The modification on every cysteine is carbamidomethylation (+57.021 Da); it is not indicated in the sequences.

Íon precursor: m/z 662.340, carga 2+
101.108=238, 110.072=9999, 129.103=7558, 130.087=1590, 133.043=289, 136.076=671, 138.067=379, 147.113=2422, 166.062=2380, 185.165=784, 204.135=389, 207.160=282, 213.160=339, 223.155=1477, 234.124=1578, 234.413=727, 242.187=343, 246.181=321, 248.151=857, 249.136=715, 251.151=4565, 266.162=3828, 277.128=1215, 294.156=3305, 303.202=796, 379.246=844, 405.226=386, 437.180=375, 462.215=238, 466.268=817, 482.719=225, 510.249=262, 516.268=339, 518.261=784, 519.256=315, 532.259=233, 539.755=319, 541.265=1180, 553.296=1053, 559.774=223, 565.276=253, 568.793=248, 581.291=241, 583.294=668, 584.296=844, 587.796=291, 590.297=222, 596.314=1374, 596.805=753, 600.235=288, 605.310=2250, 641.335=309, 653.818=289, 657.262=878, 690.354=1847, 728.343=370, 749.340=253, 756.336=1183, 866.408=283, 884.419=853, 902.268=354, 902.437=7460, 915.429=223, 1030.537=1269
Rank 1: [Carbamyl]-IHKPDHSYGVK (0.90)
PTMs: carbamylation on the N-terminus
Molecular formula: C59H90N18O17
Calculated mass: 1322.6731 Da
Bonds covered: 9 of 10
Organism: Homo sapiens
Precursor neutral mass: 1322.665 Da
Order not shown by the fragments: P4-D5
Annotated peaks: 110.072 [imm. H]; 129.103 [a1]; 902.437 [y8]; 266.162 [a2]; 294.156 [b2]; 147.113 [y1]; 690.354 [y6]; 130.087 [y1-NH3]; 1030.537 [y9]; 553.296 [y5]; 657.262 [int. PDHSYG]; 884.419 [y8-H2O]; 584.296 [y10 2+]; 466.268 [y4]; 303.202 [y3]; 136.076 [imm. Y]; 405.226 [b3-NH3]; 437.180 [int. PDHS]; 246.181 [y2]; 539.755 [b9 2+]; 101.108 [imm. K]

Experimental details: Sample organism: Homo sapiens. Conditions of this sample: material: lung tissue; clinical group: adjacent non-tumor lung; method: label-free LC-MS/MS, Q Exactive, basic reversed-phase fractionation; fraction: bRPLC fraction 07. Proteins were digested with trypsin. Note that fragmentation was by HCD.